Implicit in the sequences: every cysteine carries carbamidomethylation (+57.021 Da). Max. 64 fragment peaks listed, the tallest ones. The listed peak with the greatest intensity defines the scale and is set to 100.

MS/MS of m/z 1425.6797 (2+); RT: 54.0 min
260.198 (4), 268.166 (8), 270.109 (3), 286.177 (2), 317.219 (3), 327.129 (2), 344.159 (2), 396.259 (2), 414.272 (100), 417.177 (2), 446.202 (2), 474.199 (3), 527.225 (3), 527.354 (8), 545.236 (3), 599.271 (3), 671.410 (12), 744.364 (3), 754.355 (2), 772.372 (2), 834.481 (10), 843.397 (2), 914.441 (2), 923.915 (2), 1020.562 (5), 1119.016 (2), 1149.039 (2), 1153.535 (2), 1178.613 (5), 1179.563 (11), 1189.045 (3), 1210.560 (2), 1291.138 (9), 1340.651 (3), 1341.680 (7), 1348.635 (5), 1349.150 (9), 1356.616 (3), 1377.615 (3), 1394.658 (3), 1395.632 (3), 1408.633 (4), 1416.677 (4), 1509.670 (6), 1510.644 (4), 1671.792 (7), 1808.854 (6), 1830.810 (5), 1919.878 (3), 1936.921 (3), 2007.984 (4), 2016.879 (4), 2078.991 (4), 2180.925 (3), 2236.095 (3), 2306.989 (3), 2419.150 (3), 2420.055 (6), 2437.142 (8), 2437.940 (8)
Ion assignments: 260.198 is y2+ | 317.219 is y3+ | 414.272 is y4+ | 527.354 is y5+ | 671.410 is y7+ | 834.481 is y8+ | 1020.562 is y9+ | 1178.613 is y11+ | 1341.680 is y12+ | 1671.792 is y15+ | 1808.854 is y16+ | 1936.921 is y17+ | 2007.984 is y18+ | 2078.991 is y19+ | 1291.138 is y25++ | 1348.635 is y26++ | 270.109 is b3+ | 327.129 is b4+ | 474.199 is b5+ | 545.236 is b6+ | 772.372 is b9+ | 843.397 is b10+ | 914.441 is b11+ | 1179.563 is b13+ | 1394.658 is b15+ | 1509.670 is b16+ | 1830.810 is b19+ | 2016.879 is b20+ | 396.259 is y4-H2O+ | 1919.878 is y17-NH3+ | 527.225 is b6-H2O+ | 754.355 is b9-H2O+ | 1377.615 is b15-NH3+ | 2306.989 is b23-NH3+ | 2420.055 is b24-NH3+ | 446.202 is a5+ | 744.364 is a9+ | 1416.677 is precursor-H2O++ | 268.166 is int(IPG) | 417.177 is int(PN(+0.98)GF)
ID: GPN(+0.98)GFAAGVAAQHSQDYSAWYGSIPGLK, probability 98%
Chemical formula: C129H184N34O40; Error: +1.4 ppm; Share of listed intensity explained: 80%; Backbone bonds with an ion: 20 of 27; Observed mass: 2849.345 Da; Residues whose order the peaks leave open: G1-P2, A7-V9, S14-Q15, S18-A19, G22-S23, L27-K28

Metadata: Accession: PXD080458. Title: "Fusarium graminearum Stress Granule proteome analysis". In terms of species, the sample is from Fusarium graminearum. Protease for the digest: trypsin. Instrument for these spectra: Q Exactive.